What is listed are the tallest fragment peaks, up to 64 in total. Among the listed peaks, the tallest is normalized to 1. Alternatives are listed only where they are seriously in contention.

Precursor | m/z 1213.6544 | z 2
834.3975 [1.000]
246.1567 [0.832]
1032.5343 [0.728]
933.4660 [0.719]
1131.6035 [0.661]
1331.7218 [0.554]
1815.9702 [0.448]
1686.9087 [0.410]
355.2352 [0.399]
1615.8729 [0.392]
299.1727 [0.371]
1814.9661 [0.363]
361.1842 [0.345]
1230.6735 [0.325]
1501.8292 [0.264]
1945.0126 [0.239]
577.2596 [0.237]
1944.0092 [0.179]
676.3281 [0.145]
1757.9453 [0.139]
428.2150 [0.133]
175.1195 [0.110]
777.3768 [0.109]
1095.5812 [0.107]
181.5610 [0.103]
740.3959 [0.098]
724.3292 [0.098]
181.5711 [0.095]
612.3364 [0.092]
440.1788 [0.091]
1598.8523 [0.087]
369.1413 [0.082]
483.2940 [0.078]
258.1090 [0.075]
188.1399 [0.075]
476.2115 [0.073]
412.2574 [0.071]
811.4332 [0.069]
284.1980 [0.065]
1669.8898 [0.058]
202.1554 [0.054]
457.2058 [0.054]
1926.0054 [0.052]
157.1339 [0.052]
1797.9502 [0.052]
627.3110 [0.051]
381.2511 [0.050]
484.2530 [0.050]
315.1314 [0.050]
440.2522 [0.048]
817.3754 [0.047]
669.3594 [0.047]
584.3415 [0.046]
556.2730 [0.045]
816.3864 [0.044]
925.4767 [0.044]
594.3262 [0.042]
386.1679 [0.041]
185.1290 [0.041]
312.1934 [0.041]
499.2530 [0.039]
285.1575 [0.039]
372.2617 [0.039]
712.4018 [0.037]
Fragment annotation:
y1 175.1195
y2 246.1567
y3 361.1842
y4 476.2115
y5 577.2596
y6 676.3281
y7 777.3768
y8 834.3975
y9 933.4660
y10 1032.5343
y11 1131.6035
y12 1230.6735
y13 1331.7218
y14 1501.8292
y15 1615.8729
y16 1686.9087
y17 1757.9453
y18 1814.9661
y19 1944.0092
b2 185.1290
b3 355.2352
b4 483.2940
b5 612.3364
b6 669.3594
b7 740.3959
b8 811.4332
b9 925.4767
b10 1095.5812
y8-18 816.3864
y8-17 817.3754
y15-17 1598.8523
y16-17 1669.8898
y18-17 1797.9502
y19-18 1926.0054
b5-18 594.3262
a2 157.1339
a5 584.3415
a7 712.4018
internal QE 258.1090
internal LK[+42.0106] 284.1980
internal NK[+42.0106] 285.1575
internal K[+42.0106]Q 299.1727
internal QEG 315.1314
internal QEGA 386.1679
internal LK[+42.0106]Q 412.2574
internal K[+42.0106]QE 428.2150
y18 M+1 1815.9702
y19 M+1 1945.0126
Potential peptides:
1. ALK[+42.0106]QEGAANK[+42.0106]TVVVVGTVTDDAR - highly likely, 90%
Modified residues: acetylation on K3 and acetylation on K10
Theoretical neutral mass: 2425.2813 Da
Mass error: +5.3 ppm
Cleavages seen: 21 of 22
Taxon: Saccharomyces cerevisiae
Order not shown by the fragments: A1-L2

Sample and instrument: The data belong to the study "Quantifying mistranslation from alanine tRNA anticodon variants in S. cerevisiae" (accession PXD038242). The sample was sourced from Saccharomyces cerevisiae. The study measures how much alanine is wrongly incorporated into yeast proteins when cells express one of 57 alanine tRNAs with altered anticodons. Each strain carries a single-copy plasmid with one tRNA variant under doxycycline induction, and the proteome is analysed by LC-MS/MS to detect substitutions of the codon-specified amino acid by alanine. Sample details: material: cells; medium: medium lacking leucine and uracil. Digestion protease: trypsin. MS instrument: Orbitrap Eclipse | fragmentation: HCD.